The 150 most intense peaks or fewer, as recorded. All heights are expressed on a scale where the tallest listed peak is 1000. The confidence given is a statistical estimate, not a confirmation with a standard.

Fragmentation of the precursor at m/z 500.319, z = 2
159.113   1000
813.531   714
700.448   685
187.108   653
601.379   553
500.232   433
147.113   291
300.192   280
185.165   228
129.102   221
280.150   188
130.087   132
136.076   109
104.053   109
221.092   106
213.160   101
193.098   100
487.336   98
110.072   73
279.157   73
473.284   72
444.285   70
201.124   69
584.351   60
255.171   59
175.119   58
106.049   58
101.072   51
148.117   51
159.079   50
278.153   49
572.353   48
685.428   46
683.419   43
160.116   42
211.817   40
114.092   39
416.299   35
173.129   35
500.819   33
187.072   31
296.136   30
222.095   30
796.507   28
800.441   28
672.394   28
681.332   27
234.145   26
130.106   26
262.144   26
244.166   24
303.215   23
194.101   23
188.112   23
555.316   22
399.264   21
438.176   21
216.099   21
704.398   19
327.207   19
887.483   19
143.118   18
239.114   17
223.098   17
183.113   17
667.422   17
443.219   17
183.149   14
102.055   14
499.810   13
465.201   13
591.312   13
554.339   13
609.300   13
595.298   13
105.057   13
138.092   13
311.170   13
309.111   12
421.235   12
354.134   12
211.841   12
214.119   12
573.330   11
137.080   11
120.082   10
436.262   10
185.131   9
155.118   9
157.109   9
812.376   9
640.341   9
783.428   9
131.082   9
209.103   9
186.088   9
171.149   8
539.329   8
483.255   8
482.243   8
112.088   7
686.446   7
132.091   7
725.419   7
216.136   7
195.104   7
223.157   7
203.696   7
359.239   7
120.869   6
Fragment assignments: 147.113 is y1 +K | 303.215 is y2 +R | 416.299 is y3 +L | 487.336 is y4 +A | 601.379 is y5 +N | 700.448 is y6 +V | 813.531 is y7 +I | 187.108 is b2 +SV | 300.192 is b3 +I | 399.264 is b4 +V | 129.102 is y1-H2O | 130.087 is y1-NH3 | 683.419 is y6-NH3 | 796.507 is y7-NH3 | 159.113 is a2 | 185.165 is int. VI-CO | 186.088 is int. NA | 213.160 is int. VI | 214.119 is int. VN | 112.088 is immonium R-NH3 | 130.106 is y1-H2O iso1 | 148.117 is y1 iso1 | 160.116 is a2 iso1 | 188.112 is b2 iso1
ID: SVIVNALRK
Probability: 99%
Other contenders: none
Share of listed intensity explained: 64%
Cleavages seen: 7 of 8
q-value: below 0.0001
Protein match: Global transcriptional regulator CodY (codY, P39779)
Measured neutral mass: 998.623 Da
Residues whose order the peaks leave open: S1-V2

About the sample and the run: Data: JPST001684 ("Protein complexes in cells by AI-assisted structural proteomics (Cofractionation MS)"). Sampled organism(s): Bacillus subtilis subsp. subtilis str. 168. Conditions of this sample: strain: 168. The proteins had been digested by trypsin. MS/MS acquired on Q Exactive.